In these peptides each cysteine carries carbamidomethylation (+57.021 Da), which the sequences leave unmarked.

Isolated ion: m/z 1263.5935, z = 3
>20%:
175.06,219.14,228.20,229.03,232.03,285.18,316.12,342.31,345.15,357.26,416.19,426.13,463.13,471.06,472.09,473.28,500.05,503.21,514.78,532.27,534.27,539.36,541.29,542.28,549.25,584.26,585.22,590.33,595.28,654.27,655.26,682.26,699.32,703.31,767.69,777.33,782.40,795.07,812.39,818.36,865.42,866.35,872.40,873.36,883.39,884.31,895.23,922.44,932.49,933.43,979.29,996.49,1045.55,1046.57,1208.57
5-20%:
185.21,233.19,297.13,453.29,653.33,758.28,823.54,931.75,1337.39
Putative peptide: DLENLNLAIAM(ox)ADEVFTNM(ox)NAEEYLNDLSSALGR - very high
Chemical formula: C160H254N42O60S2
Calculated monoisotopic mass: 3787.7557 Da
Explained intensity: 52%
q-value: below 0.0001
Protein's organism: Salmonella phage
Stretches of unproven order: D1-L2, E3-N4, M11-E23
Annotated peaks: y1+ = 175.06, y2+ = 232.03, y3+ = 345.15, y4+ = 416.19, y5+ = 503.21, y6+ = 590.33, y7+ = 703.31, y8+ = 818.36, y9+ = 932.49, y10+ = 1045.55, y11+ = 1208.57, b2+ = 229.03, b4+ = 472.09, b5+ = 585.22, b6+ = 699.32, b7+ = 812.39, b8+ = 883.39, b9+ = 996.49, b10++ = 534.27, b6-NH3+ = 682.26, b8-H2O+ = 865.42, b8-NH3+ = 866.35, y9+ 13C = 933.43, y10+ 13C = 1046.57

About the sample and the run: The sample under study is from Salmonella phage SPN3US. Experimental condition: material: cells; medium: M9CA medium with glucose. Protein cleavage by trypsin. Run on Orbitrap Fusion Lumos. Fragment tolerance: 0.5 m/z.